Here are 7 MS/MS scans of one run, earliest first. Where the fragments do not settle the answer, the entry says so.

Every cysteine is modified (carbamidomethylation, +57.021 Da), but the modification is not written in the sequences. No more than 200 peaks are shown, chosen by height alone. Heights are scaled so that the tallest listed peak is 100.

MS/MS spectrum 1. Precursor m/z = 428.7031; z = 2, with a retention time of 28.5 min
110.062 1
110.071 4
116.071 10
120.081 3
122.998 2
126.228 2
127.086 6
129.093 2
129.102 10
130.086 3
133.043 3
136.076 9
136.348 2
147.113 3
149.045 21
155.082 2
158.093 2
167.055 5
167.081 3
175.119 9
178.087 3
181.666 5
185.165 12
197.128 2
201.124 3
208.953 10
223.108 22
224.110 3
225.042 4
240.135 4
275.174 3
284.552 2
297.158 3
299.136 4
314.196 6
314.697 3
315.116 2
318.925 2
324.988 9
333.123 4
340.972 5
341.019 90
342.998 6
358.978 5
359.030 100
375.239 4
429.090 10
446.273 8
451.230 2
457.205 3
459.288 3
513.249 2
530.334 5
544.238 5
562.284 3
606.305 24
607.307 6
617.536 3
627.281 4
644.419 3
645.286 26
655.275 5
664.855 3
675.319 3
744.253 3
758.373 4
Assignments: 175.119 y1 +R | 375.239 y3 +TV | 446.273 y4 +A | 606.305 y5 +C | 158.093 y1-NH3 | 223.108 a2 | 133.043 immonium C(cam) | 136.076 immonium Y | 224.110 a2 isotope | 607.307 y5 isotope
Rank 1: SYCATVR 0.70

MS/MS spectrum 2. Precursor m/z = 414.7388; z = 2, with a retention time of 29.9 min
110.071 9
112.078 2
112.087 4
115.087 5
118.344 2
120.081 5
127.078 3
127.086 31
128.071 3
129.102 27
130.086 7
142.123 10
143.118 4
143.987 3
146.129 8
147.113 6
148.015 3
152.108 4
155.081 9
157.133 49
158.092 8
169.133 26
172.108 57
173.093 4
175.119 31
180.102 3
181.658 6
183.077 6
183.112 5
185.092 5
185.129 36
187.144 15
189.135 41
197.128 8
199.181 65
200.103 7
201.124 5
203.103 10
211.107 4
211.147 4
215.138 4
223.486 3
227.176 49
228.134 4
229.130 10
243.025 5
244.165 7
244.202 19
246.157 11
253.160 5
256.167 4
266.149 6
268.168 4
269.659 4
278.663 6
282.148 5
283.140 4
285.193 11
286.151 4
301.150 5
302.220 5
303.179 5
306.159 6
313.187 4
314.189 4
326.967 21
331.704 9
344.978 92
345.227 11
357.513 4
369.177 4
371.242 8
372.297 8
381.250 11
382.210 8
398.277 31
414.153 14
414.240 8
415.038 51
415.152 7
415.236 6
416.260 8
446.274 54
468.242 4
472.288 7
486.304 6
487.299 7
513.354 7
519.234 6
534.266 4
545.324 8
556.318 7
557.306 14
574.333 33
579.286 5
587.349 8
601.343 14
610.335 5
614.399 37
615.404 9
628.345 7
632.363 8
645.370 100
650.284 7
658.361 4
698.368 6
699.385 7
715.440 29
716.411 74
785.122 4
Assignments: 175.119 y1 +R | 246.157 y2 +A | 303.179 y3 +G | 185.129 b2 +IA | 256.167 b3 +A | 313.187 b4 +G | 158.092 y1-NH3 | 229.130 y2-NH3 | 286.151 y3-NH3 | 157.133 a2 | 285.193 a4 | 112.087 immonium R-NH3
Rank 1: IAAGVNGAR 0.65

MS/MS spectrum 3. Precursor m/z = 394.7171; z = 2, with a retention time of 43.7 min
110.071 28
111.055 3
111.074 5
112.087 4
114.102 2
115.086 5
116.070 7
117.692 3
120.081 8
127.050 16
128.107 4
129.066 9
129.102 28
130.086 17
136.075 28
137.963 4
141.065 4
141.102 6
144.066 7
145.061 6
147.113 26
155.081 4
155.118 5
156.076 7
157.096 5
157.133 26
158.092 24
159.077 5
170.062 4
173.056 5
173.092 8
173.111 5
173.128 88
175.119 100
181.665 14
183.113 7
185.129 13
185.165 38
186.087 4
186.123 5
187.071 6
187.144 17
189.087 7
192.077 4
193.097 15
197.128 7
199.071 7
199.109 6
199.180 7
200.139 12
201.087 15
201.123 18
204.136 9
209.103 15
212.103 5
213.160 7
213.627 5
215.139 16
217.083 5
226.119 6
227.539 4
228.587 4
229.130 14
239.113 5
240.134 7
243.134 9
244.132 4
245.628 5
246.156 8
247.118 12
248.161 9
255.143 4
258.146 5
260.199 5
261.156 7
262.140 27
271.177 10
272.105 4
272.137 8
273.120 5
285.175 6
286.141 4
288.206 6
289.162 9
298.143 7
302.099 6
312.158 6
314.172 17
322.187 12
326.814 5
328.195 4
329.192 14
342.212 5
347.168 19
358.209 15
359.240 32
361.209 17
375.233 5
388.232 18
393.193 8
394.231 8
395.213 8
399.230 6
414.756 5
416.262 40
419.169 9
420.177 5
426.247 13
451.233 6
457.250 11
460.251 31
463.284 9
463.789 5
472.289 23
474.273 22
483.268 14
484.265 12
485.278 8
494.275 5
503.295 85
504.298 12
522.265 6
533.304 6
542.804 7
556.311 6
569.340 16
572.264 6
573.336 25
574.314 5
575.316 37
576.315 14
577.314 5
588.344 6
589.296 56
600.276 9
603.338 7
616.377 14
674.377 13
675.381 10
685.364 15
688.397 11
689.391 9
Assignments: 175.119 y1 +R | 246.156 y2 +A | 359.240 y3 +L | 416.262 y4 +G | 503.295 y5 +S | 616.377 y6 +L | 173.056 b2 +GD | 286.141 b3 +L | 158.092 y1-NH3 | 229.130 y2-NH3 | 342.212 y3-NH3 | 485.278 y5-H2O | 145.061 a2 | 258.146 a3 | 112.087 immonium R-NH3 | 504.298 y5 isotope
Rank 1: GDLSGLAR 0.75
Probable second peptide in the scan: LAELVDK/2 at m/z 394.23, with 147.113 y1 | 185.129 b2 | 262.140 y2 | 314.172 b3 | 361.209 y3 | 603.338 y5 | 674.377 y6

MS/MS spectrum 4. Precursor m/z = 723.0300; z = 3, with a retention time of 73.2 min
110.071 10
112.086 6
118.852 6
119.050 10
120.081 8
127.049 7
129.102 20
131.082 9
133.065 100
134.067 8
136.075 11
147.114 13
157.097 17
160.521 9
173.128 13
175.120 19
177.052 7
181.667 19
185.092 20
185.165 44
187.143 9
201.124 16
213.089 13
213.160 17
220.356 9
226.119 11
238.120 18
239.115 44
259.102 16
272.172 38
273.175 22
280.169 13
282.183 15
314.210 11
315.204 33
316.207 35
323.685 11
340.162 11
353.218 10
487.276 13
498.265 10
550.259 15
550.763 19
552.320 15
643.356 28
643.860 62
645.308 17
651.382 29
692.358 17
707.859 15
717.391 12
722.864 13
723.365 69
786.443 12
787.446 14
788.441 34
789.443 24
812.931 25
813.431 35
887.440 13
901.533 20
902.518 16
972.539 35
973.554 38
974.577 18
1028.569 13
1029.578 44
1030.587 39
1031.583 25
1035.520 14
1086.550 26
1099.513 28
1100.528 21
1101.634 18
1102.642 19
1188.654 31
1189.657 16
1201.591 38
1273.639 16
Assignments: nothing assigned
Rank 1: no confident match

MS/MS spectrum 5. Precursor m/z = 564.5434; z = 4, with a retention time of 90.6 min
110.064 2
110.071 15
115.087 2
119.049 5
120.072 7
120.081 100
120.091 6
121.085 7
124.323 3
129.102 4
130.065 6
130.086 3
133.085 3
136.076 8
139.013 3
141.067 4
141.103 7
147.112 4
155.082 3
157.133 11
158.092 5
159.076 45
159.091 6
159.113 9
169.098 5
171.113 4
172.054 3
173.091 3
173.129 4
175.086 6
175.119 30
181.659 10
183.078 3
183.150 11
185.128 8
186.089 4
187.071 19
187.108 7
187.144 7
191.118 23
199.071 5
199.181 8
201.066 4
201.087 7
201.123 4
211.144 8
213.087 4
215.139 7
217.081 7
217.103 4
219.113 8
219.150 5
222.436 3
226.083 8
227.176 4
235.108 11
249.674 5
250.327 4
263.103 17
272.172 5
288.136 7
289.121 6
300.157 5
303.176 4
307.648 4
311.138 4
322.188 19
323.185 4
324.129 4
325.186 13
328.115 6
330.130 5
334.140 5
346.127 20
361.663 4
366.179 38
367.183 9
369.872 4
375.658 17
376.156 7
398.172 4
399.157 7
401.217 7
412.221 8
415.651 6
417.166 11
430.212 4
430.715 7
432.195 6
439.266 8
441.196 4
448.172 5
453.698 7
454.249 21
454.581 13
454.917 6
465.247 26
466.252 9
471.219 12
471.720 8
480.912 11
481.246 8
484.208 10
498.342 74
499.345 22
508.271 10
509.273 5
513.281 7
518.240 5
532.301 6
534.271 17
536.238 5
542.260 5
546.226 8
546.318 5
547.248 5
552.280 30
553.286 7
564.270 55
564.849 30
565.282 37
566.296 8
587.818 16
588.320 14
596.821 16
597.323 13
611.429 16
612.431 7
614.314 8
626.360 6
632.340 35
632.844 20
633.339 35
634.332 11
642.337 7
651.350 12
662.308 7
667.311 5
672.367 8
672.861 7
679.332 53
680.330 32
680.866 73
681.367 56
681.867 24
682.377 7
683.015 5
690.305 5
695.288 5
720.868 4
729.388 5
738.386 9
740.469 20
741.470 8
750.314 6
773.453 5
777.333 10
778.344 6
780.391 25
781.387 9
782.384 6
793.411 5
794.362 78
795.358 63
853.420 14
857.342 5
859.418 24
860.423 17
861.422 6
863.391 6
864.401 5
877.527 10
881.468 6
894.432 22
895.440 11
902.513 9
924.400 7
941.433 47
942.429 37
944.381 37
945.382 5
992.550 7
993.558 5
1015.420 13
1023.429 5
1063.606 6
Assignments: nothing assigned
Rank 1: not identified

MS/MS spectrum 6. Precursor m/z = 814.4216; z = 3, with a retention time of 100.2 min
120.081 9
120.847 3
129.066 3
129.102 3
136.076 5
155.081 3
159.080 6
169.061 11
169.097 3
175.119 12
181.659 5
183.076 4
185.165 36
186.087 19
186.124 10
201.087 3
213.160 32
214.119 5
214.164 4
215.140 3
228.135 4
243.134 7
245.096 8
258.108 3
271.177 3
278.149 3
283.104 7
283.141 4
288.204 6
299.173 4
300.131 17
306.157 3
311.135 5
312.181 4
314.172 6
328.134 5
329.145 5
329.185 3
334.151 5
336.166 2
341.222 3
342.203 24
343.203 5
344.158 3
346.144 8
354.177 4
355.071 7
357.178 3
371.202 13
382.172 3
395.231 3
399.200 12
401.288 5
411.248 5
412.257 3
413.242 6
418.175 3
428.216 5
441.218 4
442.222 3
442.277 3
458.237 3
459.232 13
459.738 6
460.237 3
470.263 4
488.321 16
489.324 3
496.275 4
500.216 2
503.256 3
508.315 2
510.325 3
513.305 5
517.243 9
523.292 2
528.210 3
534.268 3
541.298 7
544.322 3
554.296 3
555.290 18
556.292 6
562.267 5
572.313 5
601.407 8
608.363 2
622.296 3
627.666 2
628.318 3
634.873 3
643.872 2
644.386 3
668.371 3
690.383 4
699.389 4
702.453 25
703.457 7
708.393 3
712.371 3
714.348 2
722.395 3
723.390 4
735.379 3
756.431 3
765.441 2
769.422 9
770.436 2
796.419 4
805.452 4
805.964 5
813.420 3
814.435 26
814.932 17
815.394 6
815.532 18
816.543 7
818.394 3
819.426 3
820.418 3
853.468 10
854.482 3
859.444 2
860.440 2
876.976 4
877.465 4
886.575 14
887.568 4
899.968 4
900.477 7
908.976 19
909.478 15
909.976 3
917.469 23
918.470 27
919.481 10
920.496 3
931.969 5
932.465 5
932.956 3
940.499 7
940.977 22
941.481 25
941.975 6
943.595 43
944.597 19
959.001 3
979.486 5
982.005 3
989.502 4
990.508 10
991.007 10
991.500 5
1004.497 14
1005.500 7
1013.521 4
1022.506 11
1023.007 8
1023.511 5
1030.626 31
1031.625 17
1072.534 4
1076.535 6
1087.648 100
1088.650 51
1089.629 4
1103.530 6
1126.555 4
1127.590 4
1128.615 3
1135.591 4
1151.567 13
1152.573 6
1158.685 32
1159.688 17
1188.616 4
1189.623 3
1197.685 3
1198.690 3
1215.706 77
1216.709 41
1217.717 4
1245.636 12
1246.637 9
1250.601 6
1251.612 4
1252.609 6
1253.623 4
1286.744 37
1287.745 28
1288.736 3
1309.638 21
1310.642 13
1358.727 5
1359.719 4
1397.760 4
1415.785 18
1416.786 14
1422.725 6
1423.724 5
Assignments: 175.119 y1 +R | 458.237 y4 +PEG | 555.290 y5 +P | 278.149 y5 2+ | 668.371 y6 +L | 769.422 y7 +T | 796.419 y14 2+ | 979.486 b10 | 1126.555 b11 +F | 344.158 y3-NH3 | 120.081 immonium F | 556.292 y5 isotope
Rank 1: VTAHGSPTVEFFGTQLTLPPEGR 0.60
Probable second peptide in the scan: VLEAGAGSGALTLSLLR/2 at m/z 814.47, with 213.160 b2 | 288.204 y2 | 342.203 b3 | 401.288 y3 | 413.242 b4 | 470.263 b5 | 488.321 y4 | 541.298 b6 | 601.407 y5 | 702.453 y6 | 815.532 y7 | 886.575 y8 | 943.595 y9 | 1030.626 y10 | 1087.648 y11 | 1158.685 y12 | 1215.706 y13 | 1286.744 y14 | 1415.785 y15

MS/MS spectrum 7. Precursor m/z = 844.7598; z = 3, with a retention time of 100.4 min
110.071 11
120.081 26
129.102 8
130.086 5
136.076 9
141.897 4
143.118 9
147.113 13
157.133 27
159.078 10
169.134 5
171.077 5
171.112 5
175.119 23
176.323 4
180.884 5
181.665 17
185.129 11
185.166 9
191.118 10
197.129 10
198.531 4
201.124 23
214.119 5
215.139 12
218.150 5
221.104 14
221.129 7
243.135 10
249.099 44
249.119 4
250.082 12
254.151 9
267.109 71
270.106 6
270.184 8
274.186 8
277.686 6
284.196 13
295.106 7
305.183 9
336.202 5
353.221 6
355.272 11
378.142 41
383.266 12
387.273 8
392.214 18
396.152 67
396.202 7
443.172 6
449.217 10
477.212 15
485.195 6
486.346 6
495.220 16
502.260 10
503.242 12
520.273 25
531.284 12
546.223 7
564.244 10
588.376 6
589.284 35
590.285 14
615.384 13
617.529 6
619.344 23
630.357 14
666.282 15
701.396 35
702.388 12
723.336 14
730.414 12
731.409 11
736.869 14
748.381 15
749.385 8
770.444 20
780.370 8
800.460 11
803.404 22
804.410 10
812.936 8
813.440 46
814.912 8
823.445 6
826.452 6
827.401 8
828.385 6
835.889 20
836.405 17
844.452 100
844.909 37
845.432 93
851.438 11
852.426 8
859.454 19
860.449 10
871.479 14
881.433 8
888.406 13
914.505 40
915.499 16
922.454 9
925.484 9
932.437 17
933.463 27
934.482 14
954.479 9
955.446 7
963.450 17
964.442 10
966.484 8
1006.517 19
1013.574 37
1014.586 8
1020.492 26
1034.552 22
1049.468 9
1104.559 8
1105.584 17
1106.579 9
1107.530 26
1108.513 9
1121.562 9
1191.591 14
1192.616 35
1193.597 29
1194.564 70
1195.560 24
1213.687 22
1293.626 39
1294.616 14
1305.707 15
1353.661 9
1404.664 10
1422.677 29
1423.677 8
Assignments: 175.119 y1 +R | 531.284 y4 +QVE | 630.357 y5 +V | 701.396 y6 +A | 800.460 y7 +V | 914.505 y8 +N | 1013.574 y9 +V | 1213.687 y11 +SI | 159.078 b2 +SA | 666.282 b7 | 925.484 y17-NH3 2+ | 1006.517 y18-H2O 2+ | 270.106 b3-H2O | 485.195 b6-H2O | 136.076 immonium Y
Rank 1: SAESAGYPEADQLSIVNVAVQVER 0.90
Probable second peptide in the scan: LGLVLSAYTPVDGVVGK/2 at m/z 844.49, with 147.113 y1 | 171.112 b2 | 284.196 b3 | 383.266 b4 | 770.444 y8 | 1034.552 y10 | 1105.584 y11 | 1192.616 y12 | 1305.707 y13

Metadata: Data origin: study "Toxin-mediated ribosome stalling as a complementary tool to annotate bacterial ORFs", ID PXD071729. The sample was obtained from Mycobacterium tuberculosis H37Rv. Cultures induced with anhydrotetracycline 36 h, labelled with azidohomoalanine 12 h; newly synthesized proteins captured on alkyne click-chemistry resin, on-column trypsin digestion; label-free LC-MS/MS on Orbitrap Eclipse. Digestion enzyme: trypsin. Spectra were acquired on Orbitrap Eclipse.